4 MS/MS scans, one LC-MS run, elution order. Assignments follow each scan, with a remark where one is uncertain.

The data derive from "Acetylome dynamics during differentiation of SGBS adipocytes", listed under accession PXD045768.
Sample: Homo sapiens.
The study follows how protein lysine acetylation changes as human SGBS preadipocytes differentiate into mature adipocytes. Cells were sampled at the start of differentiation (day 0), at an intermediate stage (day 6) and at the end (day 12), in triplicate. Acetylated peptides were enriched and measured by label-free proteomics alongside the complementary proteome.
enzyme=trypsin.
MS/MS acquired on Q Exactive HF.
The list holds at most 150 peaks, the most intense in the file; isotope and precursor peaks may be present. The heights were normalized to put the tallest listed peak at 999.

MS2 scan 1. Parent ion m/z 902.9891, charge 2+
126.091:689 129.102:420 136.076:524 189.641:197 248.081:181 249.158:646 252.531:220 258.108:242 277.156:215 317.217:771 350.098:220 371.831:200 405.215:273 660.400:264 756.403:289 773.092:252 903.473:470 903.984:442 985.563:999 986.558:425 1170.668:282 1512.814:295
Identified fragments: 985.563 -> y8; 317.217 -> y2; 126.091 -> imm K(ac)-NH3; 249.158 -> a2; 136.076 -> imm Y; 986.558 -> y8 13C; 129.102 -> y1-H2O; 756.403 -> y13-NH3²⁺; 1170.668 -> y10; 405.215 -> b3; 660.400 -> y5; 258.108 -> int. QE; 277.156 -> b2
Ranking:
- YLQETGKPLDETLK[Acetyl]K (confidence 0.90)
Bonds covered: 6 of 14
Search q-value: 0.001

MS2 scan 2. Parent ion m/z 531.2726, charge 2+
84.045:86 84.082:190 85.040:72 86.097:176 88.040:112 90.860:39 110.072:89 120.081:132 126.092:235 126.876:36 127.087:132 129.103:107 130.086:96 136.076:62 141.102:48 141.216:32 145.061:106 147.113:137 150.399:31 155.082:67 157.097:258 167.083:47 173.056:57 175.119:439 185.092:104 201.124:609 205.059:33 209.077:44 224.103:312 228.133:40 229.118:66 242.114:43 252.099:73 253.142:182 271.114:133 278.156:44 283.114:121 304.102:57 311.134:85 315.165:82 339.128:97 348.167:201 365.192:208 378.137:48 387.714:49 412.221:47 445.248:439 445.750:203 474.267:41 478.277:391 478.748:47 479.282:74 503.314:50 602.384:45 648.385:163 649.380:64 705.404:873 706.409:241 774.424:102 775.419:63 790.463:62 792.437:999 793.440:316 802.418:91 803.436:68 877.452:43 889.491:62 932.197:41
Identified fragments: 705.404 -> y6; 224.103 -> b3-H2O; 157.097 -> a2; 706.409 -> y6 13C; 84.082 -> imm K-NH3; 648.385 -> y5; 147.113 -> y1; 120.081 -> imm F; 88.040 -> imm D; 129.103 -> y1-H2O; 185.092 -> b2; 339.128 -> b4-H2O; 130.086 -> y1-NH3; 802.418 -> y7-H2O; 478.748 -> y9-H2O²⁺; 167.083 -> b2-H2O; 242.114 -> b3; 877.452 -> y8; 474.267 -> y4-H2O
Ranking:
- SPGDGRTFPK (confidence 0.95)
Bonds covered: 5 of 9
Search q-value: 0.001

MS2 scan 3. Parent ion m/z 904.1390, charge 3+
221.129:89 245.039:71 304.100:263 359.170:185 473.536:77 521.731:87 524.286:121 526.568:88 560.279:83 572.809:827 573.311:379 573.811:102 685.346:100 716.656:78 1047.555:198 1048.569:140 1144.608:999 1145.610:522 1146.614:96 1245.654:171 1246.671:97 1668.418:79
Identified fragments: no assignments
Ranking: not identified

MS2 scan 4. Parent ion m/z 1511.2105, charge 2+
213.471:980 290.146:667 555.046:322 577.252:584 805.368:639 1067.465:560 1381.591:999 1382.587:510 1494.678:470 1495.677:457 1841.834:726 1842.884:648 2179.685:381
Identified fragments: 1381.591 -> y12; 1841.834 -> y16; 290.146 -> y2; 805.368 -> y7; 577.252 -> y5; 1067.465 -> y9; 1382.587 -> y12 13C; 1494.678 -> y13; 1495.677 -> y13 13C
Ranking:
- SESTFK[Acetyl]NTEISFILGQEFDEVTADDR as its M+1 isotope (confidence 0.90)
Bonds covered: 7 of 25
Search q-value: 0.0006